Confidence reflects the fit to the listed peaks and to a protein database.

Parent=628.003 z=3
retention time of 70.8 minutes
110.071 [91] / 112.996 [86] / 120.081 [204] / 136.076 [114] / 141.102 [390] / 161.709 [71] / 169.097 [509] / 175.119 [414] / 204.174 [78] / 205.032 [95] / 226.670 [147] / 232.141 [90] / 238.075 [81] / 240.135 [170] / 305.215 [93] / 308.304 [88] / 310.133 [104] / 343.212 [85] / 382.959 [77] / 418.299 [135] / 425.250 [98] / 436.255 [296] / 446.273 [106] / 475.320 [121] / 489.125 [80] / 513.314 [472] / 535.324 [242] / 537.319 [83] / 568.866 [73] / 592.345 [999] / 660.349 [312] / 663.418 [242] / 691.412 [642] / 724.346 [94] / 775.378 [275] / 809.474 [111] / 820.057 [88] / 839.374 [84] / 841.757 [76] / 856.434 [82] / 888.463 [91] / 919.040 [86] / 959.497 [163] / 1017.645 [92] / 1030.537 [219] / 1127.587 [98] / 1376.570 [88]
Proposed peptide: (+304.21)-MVGVPAALDMM(+15.99)LTGR (confidence 50%); else (+304.21)-MVGVPAALDM(+15.99)MLTGR (confidence 45%)
Protein: Trifunctional enzyme subunit alpha, mitochondrial (HADHA, P40939)
Location: 191-205
Taxon: Homo sapiens
Assigned peaks for the first candidate: 175.119 is y1, 232.141 is y2, 240.135 is int(PAA), 305.215 is cleaved tag, 436.255 is b1, 446.273 is y4, 535.324 is b2, 592.345 is b3, 660.349 is y6-CH4SO, 663.418 is a4, 691.412 is b4, 724.346 is y6, 775.378 is y7-CH4SO, 839.374 is y7, 888.463 is y8-CH4SO, 959.497 is y9-CH4SO, 1030.537 is y10-CH4SO, 1127.587 is y11-CH4SO

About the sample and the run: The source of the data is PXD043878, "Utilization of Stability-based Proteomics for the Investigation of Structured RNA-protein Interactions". Sample origin: Homo sapiens. Experimental condition: strain: LNCaP; material: nuclear lysate. For digestion, trypsin was used. For these measurements the instrument was Orbitrap Exploris 480 and fragmentation was done by HCD.